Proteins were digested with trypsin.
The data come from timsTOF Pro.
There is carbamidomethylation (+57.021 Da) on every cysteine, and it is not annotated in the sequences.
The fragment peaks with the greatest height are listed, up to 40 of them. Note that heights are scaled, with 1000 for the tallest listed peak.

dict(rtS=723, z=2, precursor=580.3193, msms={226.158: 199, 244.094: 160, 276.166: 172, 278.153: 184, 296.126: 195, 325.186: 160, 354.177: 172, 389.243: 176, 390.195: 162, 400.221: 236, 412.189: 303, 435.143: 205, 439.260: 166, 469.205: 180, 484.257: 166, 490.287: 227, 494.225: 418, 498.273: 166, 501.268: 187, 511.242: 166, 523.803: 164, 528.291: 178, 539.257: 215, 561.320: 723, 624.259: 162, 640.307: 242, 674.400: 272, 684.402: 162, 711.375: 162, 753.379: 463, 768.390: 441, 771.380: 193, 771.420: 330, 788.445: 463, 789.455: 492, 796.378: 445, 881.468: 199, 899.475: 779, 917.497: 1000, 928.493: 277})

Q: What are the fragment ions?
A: 917.497 y8, 899.475 y8-H2O, 561.320 y5, 753.379 b7-H2O, 788.445 y7, 771.420 y7-NH3, 674.400 y6, 400.221 internal NLAT, 490.287 y4, 469.205 b4-NH3, 389.243 y3, 354.177 b3-H2O, 244.094 internal EN

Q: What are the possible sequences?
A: NKENLATEIK (firm)

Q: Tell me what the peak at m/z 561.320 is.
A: The peak at m/z 561.320 is y5: the last 5 residues (ATEIK), charge 1+.

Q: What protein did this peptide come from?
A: Glutathione S-transferase rho (gstr, A0A674CSP1, Salmo trutta), residues 163 to 172.

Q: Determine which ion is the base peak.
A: The peak at m/z 917.497 is assigned to y8, which represents the last 8 residues (ENLATEIK), charge 1+.

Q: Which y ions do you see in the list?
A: y3, y4, y5, y6, y7 and y8.